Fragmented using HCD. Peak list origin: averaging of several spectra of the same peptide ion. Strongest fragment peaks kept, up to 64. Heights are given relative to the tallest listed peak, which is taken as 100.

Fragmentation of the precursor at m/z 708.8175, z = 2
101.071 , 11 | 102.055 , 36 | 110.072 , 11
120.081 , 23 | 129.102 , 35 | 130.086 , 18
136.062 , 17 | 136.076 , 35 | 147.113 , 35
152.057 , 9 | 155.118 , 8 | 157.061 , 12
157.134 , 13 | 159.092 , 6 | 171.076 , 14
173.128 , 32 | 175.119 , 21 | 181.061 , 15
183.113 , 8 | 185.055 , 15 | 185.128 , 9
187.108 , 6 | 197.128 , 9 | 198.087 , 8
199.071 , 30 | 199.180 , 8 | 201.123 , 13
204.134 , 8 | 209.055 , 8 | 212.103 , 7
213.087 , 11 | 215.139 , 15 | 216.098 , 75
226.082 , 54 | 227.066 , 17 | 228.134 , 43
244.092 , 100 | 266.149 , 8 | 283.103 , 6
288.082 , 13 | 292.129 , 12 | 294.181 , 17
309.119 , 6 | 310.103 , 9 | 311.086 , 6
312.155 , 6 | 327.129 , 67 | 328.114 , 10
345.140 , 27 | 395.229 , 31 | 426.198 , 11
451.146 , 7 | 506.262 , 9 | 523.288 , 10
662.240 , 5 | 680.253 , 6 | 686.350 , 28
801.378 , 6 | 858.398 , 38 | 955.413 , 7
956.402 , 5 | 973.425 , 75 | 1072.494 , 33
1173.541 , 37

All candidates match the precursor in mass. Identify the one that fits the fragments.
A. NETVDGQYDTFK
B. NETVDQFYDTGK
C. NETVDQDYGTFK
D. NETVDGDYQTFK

D

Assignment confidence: 99%
Peak annotations: 101.071 (imm Q), 102.055 (imm E), 120.081 (imm F), 129.102 (y1-H2O), 130.086 (y1-NH3), 136.076 (imm Y), 147.113 (y1), 173.128 (int TV-CO), 183.113 (int TV-H2O), 201.123 (int TV), 216.098 (a2), 226.082 (b2-H2O), 227.066 (b2-NH3), 244.092 (b2), 288.082 (int DGD), 292.129 (int YQ), 294.181 (y2), 327.129 (b3-H2O), 328.114 (b3-NH3), 345.140 (b3), 395.229 (y3), 426.198 (b4-H2O), 451.146 (int DGDY), 506.262 (y4-NH3), 523.288 (y4), 686.350 (y5), 801.378 (y6), 858.398 (y7), 955.413 (y8-H2O), 956.402 (y8-NH3), 973.425 (y8), 1072.494 (y9), 1173.541 (y10)